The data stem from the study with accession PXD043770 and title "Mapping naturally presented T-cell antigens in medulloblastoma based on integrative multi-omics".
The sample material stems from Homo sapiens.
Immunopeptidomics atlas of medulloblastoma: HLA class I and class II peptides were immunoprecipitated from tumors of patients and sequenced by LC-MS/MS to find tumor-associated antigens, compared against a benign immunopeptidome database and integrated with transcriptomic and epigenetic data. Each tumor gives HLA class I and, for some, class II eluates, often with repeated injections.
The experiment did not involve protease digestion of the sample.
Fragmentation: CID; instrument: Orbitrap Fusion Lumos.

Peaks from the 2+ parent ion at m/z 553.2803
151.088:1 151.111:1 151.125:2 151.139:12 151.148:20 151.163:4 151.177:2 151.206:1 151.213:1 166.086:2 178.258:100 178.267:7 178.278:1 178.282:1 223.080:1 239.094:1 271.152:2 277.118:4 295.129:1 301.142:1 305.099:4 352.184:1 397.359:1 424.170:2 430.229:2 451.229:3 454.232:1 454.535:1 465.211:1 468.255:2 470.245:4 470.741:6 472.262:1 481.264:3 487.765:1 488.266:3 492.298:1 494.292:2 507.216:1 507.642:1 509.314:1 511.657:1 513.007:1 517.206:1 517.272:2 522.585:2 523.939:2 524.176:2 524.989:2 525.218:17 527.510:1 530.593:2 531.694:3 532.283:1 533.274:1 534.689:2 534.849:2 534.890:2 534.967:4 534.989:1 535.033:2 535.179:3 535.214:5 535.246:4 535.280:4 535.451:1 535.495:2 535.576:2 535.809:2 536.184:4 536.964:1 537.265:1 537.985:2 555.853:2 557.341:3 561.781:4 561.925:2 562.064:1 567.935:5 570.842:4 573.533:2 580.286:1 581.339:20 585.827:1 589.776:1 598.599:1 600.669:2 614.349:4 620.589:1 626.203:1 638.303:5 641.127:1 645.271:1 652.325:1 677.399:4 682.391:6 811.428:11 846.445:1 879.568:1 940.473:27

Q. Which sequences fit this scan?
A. (-17.03)-QRTVITEEF (very high)

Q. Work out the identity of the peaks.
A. 166.086: y1 | 277.118: y2-H2O | 295.129: y2 | 424.170: y3 | 451.229: b4-NH3 | 468.255: b4 | 470.741: b8(2+) | 525.218: y4 | 581.339: b5 | 638.303: y5 | 682.391: b6 | 811.428: b7 | 940.473: b8

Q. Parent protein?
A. Far upstream element-binding protein 3 (FUBP3, Q96I24), residues 74 to 82.

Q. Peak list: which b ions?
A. b4, b5, b6, b7 and b8.